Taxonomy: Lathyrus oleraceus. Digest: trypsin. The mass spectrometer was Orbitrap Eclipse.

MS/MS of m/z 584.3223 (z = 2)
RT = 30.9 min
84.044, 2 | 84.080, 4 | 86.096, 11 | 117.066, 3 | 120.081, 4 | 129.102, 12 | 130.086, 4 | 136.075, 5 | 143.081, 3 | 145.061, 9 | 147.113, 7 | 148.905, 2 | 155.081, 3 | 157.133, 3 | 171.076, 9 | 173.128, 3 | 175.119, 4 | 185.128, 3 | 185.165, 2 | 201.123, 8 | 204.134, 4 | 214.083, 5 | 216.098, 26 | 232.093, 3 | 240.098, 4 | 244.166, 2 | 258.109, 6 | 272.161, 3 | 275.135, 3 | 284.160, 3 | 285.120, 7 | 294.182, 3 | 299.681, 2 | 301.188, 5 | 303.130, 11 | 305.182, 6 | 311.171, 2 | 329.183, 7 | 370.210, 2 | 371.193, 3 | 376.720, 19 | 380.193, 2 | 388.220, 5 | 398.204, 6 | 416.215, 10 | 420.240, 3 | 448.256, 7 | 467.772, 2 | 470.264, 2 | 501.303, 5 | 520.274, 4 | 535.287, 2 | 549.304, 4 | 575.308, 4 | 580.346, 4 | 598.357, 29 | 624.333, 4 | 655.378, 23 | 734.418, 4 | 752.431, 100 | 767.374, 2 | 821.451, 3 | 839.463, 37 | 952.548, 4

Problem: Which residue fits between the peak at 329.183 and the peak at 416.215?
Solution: Between the peaks lies a gap of 87.032, matching serine (S), for which the residue mass is 87.032.

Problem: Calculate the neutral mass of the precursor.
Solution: Neutral mass: 1166.630 Da; formula: (m/z − 1.00728) × 2.

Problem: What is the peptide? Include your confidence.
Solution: SGALSPGPPVTGK
P(correct): 99%
Runners-up: n/a

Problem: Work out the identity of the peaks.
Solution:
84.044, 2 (?) | 84.080, 4 (immonium K-NH3) | 86.096, 11 (immonium L/I) | 117.066, 3 (a2) | 120.081, 4 (?) | 129.102, 12 (y1-H2O) | 130.086, 4 (y1-NH3) | 136.075, 5 (?) | 143.081, 3 (?) | 145.061, 9 (b2) | 147.113, 7 (y1) | 148.905, 2 (?) | 155.081, 3 (internal PG) | 157.133, 3 (internal AL-CO) | 171.076, 9 (?) | 173.128, 3 (internal LS-CO) | 175.119, 4 (?) | 185.128, 3 (internal AL) | 185.165, 2 (?) | 201.123, 8 (internal LS) | 204.134, 4 (y2) | 214.083, 5 (?) | 216.098, 26 (b3) | 232.093, 3 (?) | 240.098, 4 (?) | 244.166, 2 (?) | 258.109, 6 (?) | 272.161, 3 (internal ALS) | 275.135, 3 (?) | 284.160, 3 (?) | 285.120, 7 (?) | 294.182, 3 (internal PPV) | 299.681, 2 (y6(2+)) | 301.188, 5 (a4) | 303.130, 11 (?) | 305.182, 6 (y3) | 311.171, 2 (b4-H2O) | 329.183, 7 (b4) | 370.210, 2 (?) | 371.193, 3 (?) | 376.720, 19 (y8(2+)) | 380.193, 2 (?) | 388.220, 5 (a5) | 398.204, 6 (b5-H2O) | 416.215, 10 (b5) | 420.240, 3 (y9(2+)) | 448.256, 7 (internal PGPPV) | 467.772, 2 (y10-H2O(2+)) | 470.264, 2 (?) | 501.303, 5 (y5) | 520.274, 4 (?) | 535.287, 2 (?) | 549.304, 4 (internal PGPPVT) | 575.308, 4 (?) | 580.346, 4 (y6-H2O) | 598.357, 29 (y6) | 624.333, 4 (?) | 655.378, 23 (y7) | 734.418, 4 (y8-H2O) | 752.431, 100 (y8) | 767.374, 2 (?) | 821.451, 3 (y9-H2O) | 839.463, 37 (y9) | 952.548, 4 (y10)

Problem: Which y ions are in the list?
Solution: y1, y2, y3, y5, y6, y7, y8, y9 and y10.

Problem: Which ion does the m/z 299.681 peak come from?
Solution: m/z 299.681 corresponds to y6(2+), i.e. the last 6 residues (PPVTGK), charge 2+.